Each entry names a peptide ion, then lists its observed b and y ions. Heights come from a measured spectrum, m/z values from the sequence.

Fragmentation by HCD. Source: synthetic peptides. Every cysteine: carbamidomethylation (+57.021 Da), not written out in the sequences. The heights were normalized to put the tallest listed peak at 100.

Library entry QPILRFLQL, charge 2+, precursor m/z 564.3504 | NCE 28
* 132.102 100 y(1)
* 260.160 36 y(2)
* 498.803 29 b(8)++
* 676.414 29 y(5)
* 789.498 42 y(6)
* 902.582 54 y(7)

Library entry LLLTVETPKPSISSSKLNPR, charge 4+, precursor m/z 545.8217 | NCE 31
* 175.119 3 y(1)
* 227.175 62 b(2)
* 272.172 4 y(2)
* 314.200 3 y(5)++
* 340.259 3 b(3)
* 357.716 3 y(6)++
* 386.215 4 y(3)
* 395.891 1 y(11)+++
* 401.233 4 y(7)++
* 441.307 1 b(4)
* 444.749 6 y(8)++
* 470.940 3 y(13)+++
* 499.299 12 y(4)
* 501.291 2 y(9)++
* 504.623 8 y(14)+++
* 544.807 1 y(10)++
* 547.637 7 y(15)+++
* 580.660 28 y(16)+++
* 593.333 21 y(11)++
* 614.342 63 y(17)+++
* 627.394 4 y(5)
* 652.037 100 y(18)+++
* 657.380 5 y(12)++
* 689.732 12 y(19)+++
* 690.411 8 b(13)++
* 705.907 31 y(13)++
* 714.426 3 y(6)
* 756.431 18 y(14)++
* 801.458 4 y(7)
* 820.952 20 y(15)++
* 870.486 17 y(16)++
* 888.490 5 y(8)
* 921.010 10 y(17)++
* 1185.659 8 y(11)

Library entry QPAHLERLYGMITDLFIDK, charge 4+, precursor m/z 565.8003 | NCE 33
* 147.113 35 y(1)
* 226.119 8 b(2)
* 261.650 5 y(4)++
* 262.140 79 y(2)
* 375.224 72 y(3)
* 426.229 4 y(7)++
* 522.292 100 y(4)
* 583.309 15 b(10)++
* 635.376 64 y(5)
* 648.830 16 b(11)++
* 705.363 6 b(18)+++
* 705.372 6 b(12)++
* 750.403 76 y(6)
* 851.451 91 y(7)
* 913.990 7 y(15)++
* 964.535 6 y(8)

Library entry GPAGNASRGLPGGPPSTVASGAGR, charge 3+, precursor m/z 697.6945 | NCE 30
* 155.081 25 b(2)
* 175.119 4 y(1)
* 226.119 12 b(3)
* 283.140 4 b(4)
* 303.178 1 y(3)
* 356.180 2 b(8)++
* 360.199 6 y(4)
* 384.691 2 b(9)++
* 397.183 2 b(5)
* 441.233 9 b(10)++
* 447.231 14 y(5)
* 451.738 7 y(10)++
* 468.220 2 b(6)
* 489.759 4 b(11)++
* 500.265 100 y(11)++
* 518.268 39 y(6)
* 518.270 39 b(12)++
* 528.775 6 y(12)++
* 546.781 18 b(13)++
* 595.307 17 b(14)++
* 605.812 62 y(14)++
* 617.337 19 y(7)
* 643.834 4 b(15)++
* 687.350 3 b(16)++
* 711.353 3 b(8)
* 718.384 17 y(8)
* 768.375 4 b(9)
* 787.408 4 b(18)++
* 805.416 17 y(9)
* 812.432 14 y(18)++
* 847.950 16 y(19)++
* 866.442 3 b(20)++
* 881.459 51 b(10)
* 902.469 77 y(10)
* 904.972 17 y(20)++
* 933.482 44 y(21)++
* 969.001 34 y(22)++
* 999.522 14 y(11)
* 1035.533 7 b(12)
* 1056.543 5 y(12)
* 1092.554 50 b(13)
* 1113.565 9 y(13)
* 1210.617 13 y(14)

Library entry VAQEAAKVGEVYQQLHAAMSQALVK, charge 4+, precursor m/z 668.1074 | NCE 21
* 147.113 10 y(1)
* 171.113 45 b(2)
* 299.171 30 b(3)
* 428.214 14 b(4)
* 492.261 17 b(10)++
* 499.251 8 b(5)
* 528.287 6 y(10)++
* 529.949 11 y(14)+++
* 541.796 13 b(11)++
* 562.971 7 y(15)+++
* 570.288 9 b(6)
* 623.327 10 b(12)++
* 624.993 8 y(17)+++
* 648.858 13 y(12)++
* 658.016 12 y(18)+++
* 700.714 12 y(19)+++
* 712.888 15 y(13)++
* 724.393 34 y(20)+++
* 748.072 52 y(21)+++
* 791.086 100 y(22)+++
* 794.419 42 y(14)++
* 808.750 11 b(23)+++
* 833.772 84 y(23)+++
* 843.953 14 y(15)++
* 857.451 44 y(24)+++
* 908.475 11 y(16)++
* 936.985 15 y(17)++

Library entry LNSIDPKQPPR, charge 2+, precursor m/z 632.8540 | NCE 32
* 175.119 18 y(1)
* 228.134 23 b(2)
* 315.166 23 b(3)
* 361.719 29 y(6)++
* 369.224 34 y(3)
* 419.233 5 y(7)++
* 475.775 2 y(8)++
* 497.283 11 y(4)
* 519.291 15 y(9)++
* 543.277 8 b(5)
* 576.312 14 y(10)++
* 722.431 100 y(6)
* 837.458 27 y(7)
* 896.484 6 b(8)
* 950.542 7 y(8)
* 1037.574 16 y(9)

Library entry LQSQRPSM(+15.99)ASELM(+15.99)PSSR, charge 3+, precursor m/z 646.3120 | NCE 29
* 175.119 3 y(1)
* 223.622 3 y(4)++
* 242.150 27 b(2)
* 329.182 4 b(3)
* 353.681 3 y(6)++
* 446.236 33 y(4)
* 497.237 2 y(9)++
* 508.253 3 b(9)++
* 593.271 14 y(5)
* 616.290 4 b(11)++
* 672.832 2 b(12)++
* 706.355 10 y(6)
* 740.848 19 y(13)++
* 746.350 2 b(13)++
* 804.877 7 y(14)++
* 835.398 6 y(7)
* 838.393 3 b(15)++
* 848.393 100 y(15)++
* 912.422 10 y(16)++
* 922.430 5 y(8)
* 944.462 2 b(8)
* 1231.574 2 b(11)
* 1324.587 2 y(12)

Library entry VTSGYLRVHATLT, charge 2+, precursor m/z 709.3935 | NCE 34
* 120.066 9 y(1)
* 201.123 91 b(2)
* 233.150 34 y(2)
* 334.197 3 y(3)
* 345.177 7 b(4)
* 389.216 2 b(7)++
* 405.234 6 y(4)
* 507.280 100 b(9)++
* 508.240 8 b(5)
* 542.293 12 y(5)
* 542.799 97 b(10)++
* 565.819 2 y(10)++
* 593.322 86 b(11)++
* 609.336 12 y(11)++
* 621.324 2 b(6)
* 641.362 11 y(6)
* 649.864 19 b(12)++
* 659.859 17 y(12)++
* 777.425 37 b(7)
* 797.463 23 y(7)
* 876.494 36 b(8)
* 910.547 27 y(8)
* 1013.553 41 b(9)
* 1073.610 13 y(9)
* 1084.590 19 b(10)
* 1130.632 29 y(10)
* 1185.637 8 b(11)
* 1217.664 91 y(11)
* 1318.711 28 y(12)